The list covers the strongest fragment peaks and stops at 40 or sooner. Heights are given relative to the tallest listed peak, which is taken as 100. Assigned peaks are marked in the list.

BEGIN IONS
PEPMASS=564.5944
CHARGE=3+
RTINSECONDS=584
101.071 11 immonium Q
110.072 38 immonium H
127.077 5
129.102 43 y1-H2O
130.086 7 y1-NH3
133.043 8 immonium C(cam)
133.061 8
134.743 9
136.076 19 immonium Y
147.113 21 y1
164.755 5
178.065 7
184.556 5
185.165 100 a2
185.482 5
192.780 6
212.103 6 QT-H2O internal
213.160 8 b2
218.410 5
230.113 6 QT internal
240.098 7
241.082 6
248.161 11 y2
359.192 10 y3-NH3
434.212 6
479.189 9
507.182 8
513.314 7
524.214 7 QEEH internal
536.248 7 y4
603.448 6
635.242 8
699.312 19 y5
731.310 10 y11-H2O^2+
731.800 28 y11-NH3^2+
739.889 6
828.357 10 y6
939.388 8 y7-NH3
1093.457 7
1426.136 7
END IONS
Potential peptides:
  VIQEEHQEYC[+57.0215]QTK [99%]
PTMs: carbamidomethylation on C10 | Precursor mass error: -0.4 ppm | Explained intensity: 74% | Cleavages seen: 6 of 12 | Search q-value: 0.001 | Source protein: DIS3-like exonuclease 1 (Dis3l, Q8C0S1) | Residues: 1016-1028 | Taxon: Mus musculus

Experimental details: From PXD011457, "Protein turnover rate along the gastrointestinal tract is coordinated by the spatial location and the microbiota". Origin (species): Mus musculus. Recorded for this sample: fraction: SAX fraction pH 3. Protease used: trypsin. Ions fragmented via HCD.